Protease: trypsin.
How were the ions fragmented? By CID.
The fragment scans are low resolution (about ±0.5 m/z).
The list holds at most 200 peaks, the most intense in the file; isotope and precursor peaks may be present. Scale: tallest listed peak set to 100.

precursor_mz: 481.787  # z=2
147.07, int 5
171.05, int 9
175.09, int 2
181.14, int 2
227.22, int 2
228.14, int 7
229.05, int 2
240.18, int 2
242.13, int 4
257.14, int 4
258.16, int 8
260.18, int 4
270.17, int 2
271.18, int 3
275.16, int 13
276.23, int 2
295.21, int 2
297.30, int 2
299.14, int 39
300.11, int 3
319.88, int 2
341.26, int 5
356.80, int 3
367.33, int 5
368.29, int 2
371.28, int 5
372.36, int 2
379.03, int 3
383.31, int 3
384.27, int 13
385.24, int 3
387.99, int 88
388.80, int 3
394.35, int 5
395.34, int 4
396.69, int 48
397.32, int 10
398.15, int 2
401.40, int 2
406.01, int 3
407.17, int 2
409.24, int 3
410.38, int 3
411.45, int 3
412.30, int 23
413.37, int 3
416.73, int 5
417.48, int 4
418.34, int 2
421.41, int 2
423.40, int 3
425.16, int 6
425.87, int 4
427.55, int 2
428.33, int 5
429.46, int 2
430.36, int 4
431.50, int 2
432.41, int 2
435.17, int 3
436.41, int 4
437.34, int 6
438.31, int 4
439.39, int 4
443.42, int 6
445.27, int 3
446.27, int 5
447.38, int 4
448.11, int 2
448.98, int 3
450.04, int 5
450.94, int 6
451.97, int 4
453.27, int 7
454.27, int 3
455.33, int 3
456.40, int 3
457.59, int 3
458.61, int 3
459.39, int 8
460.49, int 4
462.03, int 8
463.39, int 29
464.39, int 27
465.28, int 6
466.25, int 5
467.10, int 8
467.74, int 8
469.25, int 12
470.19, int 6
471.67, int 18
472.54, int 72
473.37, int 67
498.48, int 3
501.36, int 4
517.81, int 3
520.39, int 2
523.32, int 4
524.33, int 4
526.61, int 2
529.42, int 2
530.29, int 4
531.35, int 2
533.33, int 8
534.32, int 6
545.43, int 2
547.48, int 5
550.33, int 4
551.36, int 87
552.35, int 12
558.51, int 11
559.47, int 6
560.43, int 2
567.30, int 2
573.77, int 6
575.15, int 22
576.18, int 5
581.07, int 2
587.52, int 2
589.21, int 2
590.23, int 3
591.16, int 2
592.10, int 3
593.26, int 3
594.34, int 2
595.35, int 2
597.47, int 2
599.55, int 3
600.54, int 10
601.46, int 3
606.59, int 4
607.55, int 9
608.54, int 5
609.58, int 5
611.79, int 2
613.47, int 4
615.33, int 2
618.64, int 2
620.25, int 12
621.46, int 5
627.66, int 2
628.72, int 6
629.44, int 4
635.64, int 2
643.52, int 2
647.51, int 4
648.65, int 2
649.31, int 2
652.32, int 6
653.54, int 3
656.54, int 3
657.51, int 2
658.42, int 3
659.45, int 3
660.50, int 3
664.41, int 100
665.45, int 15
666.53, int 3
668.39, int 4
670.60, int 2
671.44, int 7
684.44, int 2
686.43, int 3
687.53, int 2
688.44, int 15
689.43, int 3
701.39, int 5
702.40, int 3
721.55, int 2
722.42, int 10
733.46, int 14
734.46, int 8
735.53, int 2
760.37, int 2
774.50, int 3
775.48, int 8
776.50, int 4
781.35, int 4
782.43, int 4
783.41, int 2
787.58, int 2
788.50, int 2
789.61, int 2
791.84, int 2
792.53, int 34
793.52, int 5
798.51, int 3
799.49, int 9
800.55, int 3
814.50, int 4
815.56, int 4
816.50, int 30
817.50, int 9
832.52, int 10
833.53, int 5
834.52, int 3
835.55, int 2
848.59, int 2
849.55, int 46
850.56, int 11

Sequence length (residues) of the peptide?
Peptide length = 8 residues.

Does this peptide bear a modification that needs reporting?
The answer is no.

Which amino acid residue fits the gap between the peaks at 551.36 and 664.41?
A difference of 113.05 is observed; it matches leucine or isoleucine (L/I), residue mass 113.08.

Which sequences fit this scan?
{"LGQLYLQK": "confident, 99%"}

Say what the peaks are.
y5 664.41, y4 551.36, precursor-H2O(2+) 472.54, y6(2+) 396.69, y7 849.55, b3 299.14, y6 792.53, b7 816.50, b4 412.30, y5 M+1 665.45, b6 688.44, y2 275.16, a4 384.27, y4 M+1 552.35, y7 M+1 850.56, y7-NH3 832.52, b2 171.05, b7-NH3 799.49, b7 M+1 817.50, y2-NH3 258.16, y6 M+1 793.52, y7-NH3 M+1 833.53, b6 M+1 689.43, b7-NH3 M+1 800.55, b7-H2O 798.51, b4 M+1 413.37, a3 271.18